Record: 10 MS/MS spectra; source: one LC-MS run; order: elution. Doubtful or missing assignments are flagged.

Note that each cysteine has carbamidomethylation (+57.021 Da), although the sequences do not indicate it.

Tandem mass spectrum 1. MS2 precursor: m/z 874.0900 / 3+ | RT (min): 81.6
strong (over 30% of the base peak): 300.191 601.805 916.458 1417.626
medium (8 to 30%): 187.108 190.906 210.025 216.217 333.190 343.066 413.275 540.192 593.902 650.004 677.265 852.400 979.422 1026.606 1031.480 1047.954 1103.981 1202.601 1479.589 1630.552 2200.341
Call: SVIILHGCAHNPTGMDPTQEQWK as its M+1 isotope
ID confidence: probable
Matched intensity: 65%; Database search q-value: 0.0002; Residues whose order the peaks leave open: S1-V2, L5-N11, P12-M15, P17-Q21, W22-K23
Annotated peaks: 333.19 = y2, 916.46 = y7, 1031.48 = y8, 1417.63 = y12, 1103.98 = y19++, 187.11 = b2, 300.19 = b3, 413.28 = b4, 1202.60 = b11, 601.81 = b11++, 852.40 = b16++

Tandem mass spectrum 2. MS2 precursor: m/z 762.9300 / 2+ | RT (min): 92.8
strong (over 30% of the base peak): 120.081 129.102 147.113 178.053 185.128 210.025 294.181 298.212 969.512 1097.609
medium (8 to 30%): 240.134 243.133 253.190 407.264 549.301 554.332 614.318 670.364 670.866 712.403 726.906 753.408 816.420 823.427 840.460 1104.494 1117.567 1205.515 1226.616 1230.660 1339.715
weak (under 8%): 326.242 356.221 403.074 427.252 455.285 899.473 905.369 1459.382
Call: ALLEKEQSAFIFK as its M+1 isotope
ID confidence: confident
Matched intensity: 70%; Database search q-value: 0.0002; Residues whose order the peaks leave open: none
Annotated peaks: 147.11 = y1, 294.18 = y2, 407.26 = y3, 554.33 = y4, 712.40 = y6, 840.46 = y7, 969.51 = y8, 1097.61 = y9, 549.30 = y9++, 1339.72 = y11, 670.36 = y11++, 726.91 = y12++, 185.13 = b2, 298.21 = b3, 427.25 = b4, 899.47 = b8, 1230.66 = b11, 129.10 = y1-H2O, 823.43 = y7-NH3, 243.13 = LE internal, 120.08 = F immonium, 670.87 = y11++ M+1

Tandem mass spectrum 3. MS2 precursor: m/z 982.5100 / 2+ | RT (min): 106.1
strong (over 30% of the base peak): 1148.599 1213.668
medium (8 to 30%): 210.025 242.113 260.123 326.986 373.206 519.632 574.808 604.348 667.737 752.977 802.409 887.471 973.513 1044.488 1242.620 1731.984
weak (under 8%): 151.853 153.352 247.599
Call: TSALVDLDPEGKFINSTR as its M+1 isotope
ID confidence: possible
Annotated peaks: 1148.60 = y10, 574.81 = y10++, 260.12 = b3, 373.21 = b4, 242.11 = b3-H2O, 973.51 = precursor-NH3++

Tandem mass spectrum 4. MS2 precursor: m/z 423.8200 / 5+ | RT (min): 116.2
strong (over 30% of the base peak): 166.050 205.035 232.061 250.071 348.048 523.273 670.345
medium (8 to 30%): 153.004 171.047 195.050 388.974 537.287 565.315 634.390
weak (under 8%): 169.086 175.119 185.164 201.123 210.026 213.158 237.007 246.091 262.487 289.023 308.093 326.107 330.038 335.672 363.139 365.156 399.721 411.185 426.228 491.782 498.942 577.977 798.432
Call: MNFLNHLDFAIKFPNHR as its M+1 isotope
ID confidence: likely
Not ruled out: MNFLN(+0.98)HLDFAIKFPNHR, unlikely
Deamidation and a 13C precursor both add about 1 Da.
Annotated peaks (first sequence): 175.12 = y1, 426.23 = y3, 523.27 = y4, 670.35 = y5, 335.67 = y5++, 798.43 = y6, 399.72 = y6++, 491.78 = y8++, 565.32 = y9++, 498.94 = y12+++, 246.09 = b2

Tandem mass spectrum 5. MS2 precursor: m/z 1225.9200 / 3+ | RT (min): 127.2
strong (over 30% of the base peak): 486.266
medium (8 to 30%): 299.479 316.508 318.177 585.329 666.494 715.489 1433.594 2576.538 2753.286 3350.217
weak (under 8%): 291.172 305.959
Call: FTEMVGDAQKPTYGSISSAGADLYSAEDVVVPANGK as its M+1 isotope
ID confidence: possible
Not ruled out: FTEMVGDAQ(+0.98)KPTYGSISSAGADLYSAEDVVVPANGK, unlikely
Deamidation and a 13C precursor both add about 1 Da.
Annotated peaks (first sequence): 318.18 = y3, 486.27 = y5, 585.33 = y6

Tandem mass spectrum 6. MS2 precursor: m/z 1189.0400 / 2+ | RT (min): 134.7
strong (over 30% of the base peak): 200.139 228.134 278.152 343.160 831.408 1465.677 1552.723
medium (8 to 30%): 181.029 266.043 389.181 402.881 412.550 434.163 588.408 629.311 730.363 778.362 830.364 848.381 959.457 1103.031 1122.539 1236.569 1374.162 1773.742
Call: NIDFNGYSTQNYQTTGFFMK as its M+1 isotope
ID confidence: likely
Not ruled out: NIDFN(+0.98)GYSTQNYQTTGFFMK, unlikely
Deamidation and a 13C precursor both add about 1 Da.
Annotated peaks (first sequence): 278.15 = y2, 629.31 = y5, 730.36 = y6, 831.41 = y7, 959.46 = y8, 1122.54 = y9, 1236.57 = y10, 1465.68 = y12, 1552.72 = y13, 228.13 = b2, 343.16 = b3, 200.14 = a2

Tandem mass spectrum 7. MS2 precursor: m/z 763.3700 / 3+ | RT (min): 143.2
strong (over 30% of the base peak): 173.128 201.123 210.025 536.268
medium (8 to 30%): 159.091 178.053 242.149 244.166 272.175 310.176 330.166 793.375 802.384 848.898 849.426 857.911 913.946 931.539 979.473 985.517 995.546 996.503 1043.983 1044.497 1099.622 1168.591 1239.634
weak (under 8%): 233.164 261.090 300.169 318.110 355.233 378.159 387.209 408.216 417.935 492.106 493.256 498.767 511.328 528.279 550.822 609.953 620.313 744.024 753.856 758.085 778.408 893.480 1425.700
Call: SLEMLQCWATAFANKPEYK as its M+1 isotope
ID confidence: confident
Matched intensity: 56%; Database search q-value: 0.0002; Residues whose order the peaks leave open: S1-L2, L5-Q6, T10-A11, F12-A13, N14-K15, P16-E17, Y18-K19
Annotated peaks: 310.18 = y2, 536.27 = y4, 778.41 = y6, 996.50 = y8, 498.77 = y8++, 1168.59 = y10, 1239.63 = y11, 620.31 = y11++, 1425.70 = y12, 793.38 = y13++, 913.95 = y15++, 979.47 = y16++, 1043.98 = y17++, 201.12 = b2, 330.17 = b3, 848.90 = y14-NH3++, 173.13 = a2, 242.15 = LQ internal, 261.09 = EM internal, 159.09 = W immonium

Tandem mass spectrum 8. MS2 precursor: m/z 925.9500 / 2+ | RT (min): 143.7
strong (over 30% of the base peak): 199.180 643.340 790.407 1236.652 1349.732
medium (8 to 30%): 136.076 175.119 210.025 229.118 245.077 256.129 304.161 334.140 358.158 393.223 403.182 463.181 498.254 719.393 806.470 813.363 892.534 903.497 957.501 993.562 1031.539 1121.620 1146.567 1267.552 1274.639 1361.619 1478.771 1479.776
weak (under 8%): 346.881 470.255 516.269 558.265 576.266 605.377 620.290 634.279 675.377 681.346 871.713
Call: AFDELQDQLFPIEER as its M+1 isotope
ID confidence: probable
Matched intensity: 35%; Residues whose order the peaks leave open: A1-D3, P11-E13
Annotated peaks: 175.12 = y1, 304.16 = y2, 643.34 = y5, 790.41 = y6, 903.50 = y7, 1031.54 = y8, 1146.57 = y9, 1274.64 = y10, 334.14 = b3, 463.18 = b4, 576.27 = b5, 358.16 = DEL internal

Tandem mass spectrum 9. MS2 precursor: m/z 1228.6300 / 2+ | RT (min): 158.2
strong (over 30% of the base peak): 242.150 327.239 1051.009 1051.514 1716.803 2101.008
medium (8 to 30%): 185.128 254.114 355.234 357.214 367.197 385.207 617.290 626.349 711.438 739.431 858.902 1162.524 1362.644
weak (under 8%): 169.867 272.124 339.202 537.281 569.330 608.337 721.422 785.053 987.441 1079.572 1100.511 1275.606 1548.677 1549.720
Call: ALGIPSSLPAWSICSNAISYGYK as its M+1 isotope
ID confidence: probable
Matched intensity: 89%; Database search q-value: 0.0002; Residues whose order the peaks leave open: A1-L2, P5-S7, P9-W11, C14-I18, S19-Y20, G21-K23
Annotated peaks: 367.20 = y3, 617.29 = y5, 1162.52 = y10, 1275.61 = y11, 1362.64 = y12, 1716.80 = y15, 858.90 = y15++, 2101.01 = y19, 1051.01 = y19++, 185.13 = b2, 242.15 = b3, 355.23 = b4, 626.35 = b7, 739.43 = b8, 608.34 = b7-H2O, 721.42 = b8-H2O, 327.24 = a4, 711.44 = a8, 254.11 = PSS-H2O internal, 272.12 = PSS internal, 385.21 = IPSS internal, 1051.51 = y19++ M+1

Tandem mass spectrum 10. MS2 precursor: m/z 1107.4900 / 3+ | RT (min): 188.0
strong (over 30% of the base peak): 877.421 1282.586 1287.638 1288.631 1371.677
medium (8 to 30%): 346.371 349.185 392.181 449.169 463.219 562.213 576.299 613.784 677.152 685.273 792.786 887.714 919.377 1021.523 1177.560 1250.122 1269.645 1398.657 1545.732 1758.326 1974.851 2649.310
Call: DTYSFAAPDFSDQDLTFETFMYHTIATGK as its M+1 isotope
ID confidence: possible
Annotated peaks: 1021.52 = y9, 1269.65 = y11, 1398.66 = y12, 1545.73 = y13, 1282.59 = y22++, 685.27 = b6, 449.17 = b4-H2O, 562.21 = PDFSD internal

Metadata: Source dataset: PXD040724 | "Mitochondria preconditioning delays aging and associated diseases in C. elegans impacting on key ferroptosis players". The sample analysed here came from Caenorhabditis elegans. The study asks whether mild iron depletion, through frataxin silencing or the iron chelator bipyridine, protects C. elegans against hypoxia-, age- and proteotoxicity-induced neuromuscular decline, possibly by counteracting ferroptosis. Proteomics of worm lysates was used to examine the mechanism. Enzymatic digestion was performed using trypsin. Which instrument? Q Exactive.